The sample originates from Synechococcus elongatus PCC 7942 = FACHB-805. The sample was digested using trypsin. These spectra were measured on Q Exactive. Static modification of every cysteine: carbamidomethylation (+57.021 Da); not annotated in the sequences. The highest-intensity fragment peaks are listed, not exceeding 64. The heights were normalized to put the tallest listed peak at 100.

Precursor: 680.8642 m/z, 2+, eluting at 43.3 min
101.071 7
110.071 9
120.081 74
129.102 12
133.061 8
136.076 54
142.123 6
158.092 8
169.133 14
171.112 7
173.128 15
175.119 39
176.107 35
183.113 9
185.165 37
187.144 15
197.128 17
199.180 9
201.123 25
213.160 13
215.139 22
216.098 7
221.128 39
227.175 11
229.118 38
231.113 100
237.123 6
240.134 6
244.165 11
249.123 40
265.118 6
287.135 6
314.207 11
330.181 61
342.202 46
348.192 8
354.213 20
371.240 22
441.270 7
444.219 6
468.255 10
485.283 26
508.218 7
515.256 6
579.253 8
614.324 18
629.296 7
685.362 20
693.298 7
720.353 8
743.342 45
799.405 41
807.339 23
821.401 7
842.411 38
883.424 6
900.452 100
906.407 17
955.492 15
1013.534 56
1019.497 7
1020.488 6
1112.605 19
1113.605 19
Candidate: FTVITNAENPVR [0.99]
Modified residues: none | Formula: C60H97N17O19 | Calculated monoisotopic mass: 1359.7147 Da | Precursor error: -0.6 ppm | Matched intensity: 65% | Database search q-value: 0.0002 | Measured neutral mass: 1359.714 Da | Stretches of unproven order: F1-T2, P10-V11
Peak assignments: immonium F = 120.08, y_1-NH3 = 158.09, internal PV-CO = 169.13, internal TV-CO = 173.13, y_1 = 175.12, internal TV-H2O = 183.11, internal VI-CO = 185.17, internal IT-CO = 187.14, internal PV = 197.13, internal TV = 201.12, internal VI = 213.16, internal IT = 215.14, internal TN = 216.10, a_2 = 221.13, b_2-H2O = 231.11, b_2 = 249.12, internal TNA = 287.14, internal TVI = 314.21, b_3-H2O = 330.18, b_3 = 348.19, y_3-NH3 = 354.21, y_3 = 371.24, y_4-NH3 = 468.26, y_4 = 485.28, y_5 = 614.32, y_6 = 685.36, y_7 = 799.41, y_8-NH3 = 883.42, y_8 = 900.45, y_9 = 1013.53, y_10 = 1112.61, y_10+i = 1113.61